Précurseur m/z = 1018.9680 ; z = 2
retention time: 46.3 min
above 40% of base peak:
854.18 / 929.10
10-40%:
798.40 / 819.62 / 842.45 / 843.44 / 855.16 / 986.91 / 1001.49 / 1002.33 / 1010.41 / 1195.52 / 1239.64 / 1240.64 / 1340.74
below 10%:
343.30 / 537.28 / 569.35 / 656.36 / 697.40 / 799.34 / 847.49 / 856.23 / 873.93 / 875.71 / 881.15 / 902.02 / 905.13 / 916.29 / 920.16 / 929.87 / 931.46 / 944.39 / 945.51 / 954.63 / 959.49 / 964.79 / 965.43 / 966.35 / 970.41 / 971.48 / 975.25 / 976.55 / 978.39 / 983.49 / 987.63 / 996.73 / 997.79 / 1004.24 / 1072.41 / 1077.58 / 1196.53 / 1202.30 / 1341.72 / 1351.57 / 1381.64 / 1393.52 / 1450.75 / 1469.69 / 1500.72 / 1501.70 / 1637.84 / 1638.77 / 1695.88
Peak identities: 343.30 is y3, 569.35 is y5, 656.36 is y6, 842.45 is y7, 1239.64 is y11, 1340.74 is y12, 1500.72 is y13, 1637.84 is y14, 819.62 is y14²⁺, 537.28 is b6, 697.40 is b7, 798.40 is b8, 1195.52 is b12, 1381.64 is b13, 1450.75 is b14-H2O, 799.34 is b8 isotope, 843.44 is y7 isotope, 1196.53 is b12 isotope, 1240.64 is y11 isotope, 1341.72 is y12 isotope, 1501.70 is y13 isotope, 1638.77 is y14 isotope
Top hit: GAASLHC[Carbamidomethyl]TPQGDWSPEAPR
How sure: near certain, 99%
Modifications: carbamidomethylation on C7
Elemental formula: C86H129N27O29S
Theoretical neutral mass: 2035.9170 Da
Error: +2.2 ppm
Share of listed intensity explained: 36%
Bonds covered: 8 of 18
Measured neutral mass: 2035.921 Da
Stretches of unproven order: G1-L5, P9-D12, P15-E16, A17-R19

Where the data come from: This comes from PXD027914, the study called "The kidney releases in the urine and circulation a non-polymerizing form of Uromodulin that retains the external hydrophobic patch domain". The sample analysed here came from Homo sapiens. Sample details: method: Orbitrap Fusion Lumos, trypsin digest, CID. Digestion was done with trypsin. The method of fragmentation was CID. Fragment m/z values are accurate only to about 0.5.